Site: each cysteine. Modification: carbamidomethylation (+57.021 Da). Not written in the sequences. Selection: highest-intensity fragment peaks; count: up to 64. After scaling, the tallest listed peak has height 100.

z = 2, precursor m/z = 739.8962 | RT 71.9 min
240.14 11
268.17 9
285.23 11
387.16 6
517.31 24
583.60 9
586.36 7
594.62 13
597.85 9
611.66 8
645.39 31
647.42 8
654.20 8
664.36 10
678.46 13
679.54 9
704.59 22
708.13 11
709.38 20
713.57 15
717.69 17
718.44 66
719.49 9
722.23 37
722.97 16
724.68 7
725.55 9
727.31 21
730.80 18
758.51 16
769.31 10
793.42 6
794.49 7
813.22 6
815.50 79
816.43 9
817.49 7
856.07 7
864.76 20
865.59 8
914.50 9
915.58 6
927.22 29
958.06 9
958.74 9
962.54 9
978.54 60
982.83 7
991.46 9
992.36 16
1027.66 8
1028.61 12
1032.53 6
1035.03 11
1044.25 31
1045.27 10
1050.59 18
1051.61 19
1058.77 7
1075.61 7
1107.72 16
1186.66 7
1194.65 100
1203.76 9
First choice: K[Carbamyl]LSEYGLQLQEK [55%]; else [Carbamyl]-KLSEYGLQLQEK [30%]
Positional isomers that this scan does not fully resolve.
Source protein: Small ribosomal subunit protein uS4 (rpsD, P21466)
Taxon: Bacillus subtilis
Precursor neutral mass: 1477.778 Da
Explained peaks (best match): 268.17 b2-NH3, 285.23 b2, 387.16 y3-NH3, 517.31 y4, 597.85 y10^2, 645.39 y5, 647.42 b5-NH3, 664.36 b5, 730.80 parent-H2O^2, 758.51 y6, 815.50 y7, 962.54 b8, 978.54 y8, 1075.61 b9, 1107.72 y9, 1186.66 b10-NH3, 1194.65 y10, 1203.76 b10

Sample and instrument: Sample source (organism): Bacillus subtilis subsp. subtilis str. 168. Sample details: strain: 168 trp+; material: cells; extract: Lys-C digest; method: LTQ Orbitrap Elite, CID. Spectra were acquired by CID fragmentation. Fragment tolerance: 0.5 m/z.